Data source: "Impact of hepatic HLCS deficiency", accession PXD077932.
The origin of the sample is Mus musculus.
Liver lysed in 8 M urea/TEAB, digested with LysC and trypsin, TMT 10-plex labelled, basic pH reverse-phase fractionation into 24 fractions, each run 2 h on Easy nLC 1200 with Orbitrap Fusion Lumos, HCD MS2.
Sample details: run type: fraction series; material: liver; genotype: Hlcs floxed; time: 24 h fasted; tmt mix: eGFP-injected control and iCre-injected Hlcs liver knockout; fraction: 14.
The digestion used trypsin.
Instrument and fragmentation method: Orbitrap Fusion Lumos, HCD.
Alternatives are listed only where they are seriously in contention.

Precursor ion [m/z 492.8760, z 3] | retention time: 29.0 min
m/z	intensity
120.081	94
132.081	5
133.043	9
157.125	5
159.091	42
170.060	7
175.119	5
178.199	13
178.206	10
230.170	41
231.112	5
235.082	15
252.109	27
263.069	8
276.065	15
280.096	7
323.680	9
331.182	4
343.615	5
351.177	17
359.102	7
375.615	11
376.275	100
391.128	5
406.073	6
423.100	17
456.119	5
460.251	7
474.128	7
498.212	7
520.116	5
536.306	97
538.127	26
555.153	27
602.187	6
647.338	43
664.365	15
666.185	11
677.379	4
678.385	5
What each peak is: 376.275 [y1 +K[TMT6plex]]; 536.306 [y2 +C[Carbamidomethyl]]; 664.365 [y3 +Q]; 276.065 [b2 +C[Carbamidomethyl]D]; 423.100 [b3 +M[Oxidation]]; 538.127 [b4 +D]; 666.185 [b5 +Q]; 647.338 [y3-NH3]; 359.102 [b3-CH4SO]; 474.128 [b4-CH4SO]; 520.116 [b4-H2O]; 602.187 [b5-CH4SO]; 133.043 [a1]; 263.069 [internal-DM[Oxidation]]; 391.128 [internal-M[Oxidation]DQ]; 120.081 [immonium F]; 230.170 [whole tag]
Likeliest peptide: C[Carbamidomethyl]DM[Oxidation]DQFQC[Carbamidomethyl]K[TMT6plex], probability 99%
Elemental formula: C56[13C]4H94N15[15N]O21S3; Calculated monoisotopic mass: 1475.6046 Da; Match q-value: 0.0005; From protein: Prolow-density lipoprotein receptor-related protein 1 (Lrp1, Q91ZX7); Species: Mus musculus